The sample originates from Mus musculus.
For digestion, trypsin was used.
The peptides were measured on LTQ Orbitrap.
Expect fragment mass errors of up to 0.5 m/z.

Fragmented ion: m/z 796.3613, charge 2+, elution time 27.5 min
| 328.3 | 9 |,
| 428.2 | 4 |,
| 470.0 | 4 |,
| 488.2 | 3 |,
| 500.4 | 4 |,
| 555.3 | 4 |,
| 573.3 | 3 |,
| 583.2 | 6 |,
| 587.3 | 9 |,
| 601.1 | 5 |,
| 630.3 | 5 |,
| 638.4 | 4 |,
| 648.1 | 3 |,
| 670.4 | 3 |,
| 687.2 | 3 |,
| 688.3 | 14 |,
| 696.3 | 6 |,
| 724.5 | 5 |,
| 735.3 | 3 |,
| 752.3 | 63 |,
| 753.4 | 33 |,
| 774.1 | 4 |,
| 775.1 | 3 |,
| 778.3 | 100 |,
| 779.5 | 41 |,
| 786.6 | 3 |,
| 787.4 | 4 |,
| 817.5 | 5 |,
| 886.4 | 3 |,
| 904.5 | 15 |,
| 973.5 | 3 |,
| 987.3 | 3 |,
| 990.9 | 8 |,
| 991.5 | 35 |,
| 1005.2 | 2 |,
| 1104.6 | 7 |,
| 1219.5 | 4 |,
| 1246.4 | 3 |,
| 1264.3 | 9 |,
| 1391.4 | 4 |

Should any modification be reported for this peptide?
Yes, it has a heavy SILAC label on R15.

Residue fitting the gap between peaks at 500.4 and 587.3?
The spacing comes out at 86.9. That corresponds to serine (S), residue mass 87.0.

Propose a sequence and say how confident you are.
SLGDDISSETSGDFR(+6.02)
Reliability: almost certain, 99%

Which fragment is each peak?
y2 = 328.3 | b5 = 488.2 | y4 = 500.4 | a6 = 573.3 | b6-H2O = 583.2 | y5 = 587.3 | y6 or b7 = 688.3 | y13^2 = 696.3 | precursor-H2O^2 = 787.4 | y7 = 817.5 | y8 or b9 = 904.5 | y9-H2O = 973.5 | b10-H2O = 987.3 | y9 = 991.5 | y10 = 1104.6 | y11 = 1219.5 | b13 = 1264.3

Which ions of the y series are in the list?
y2, y4, y5, y7, y9, y10, y11 and y13.

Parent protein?
Annexin A3 (Anxa3, O35639), residues 139 to 153.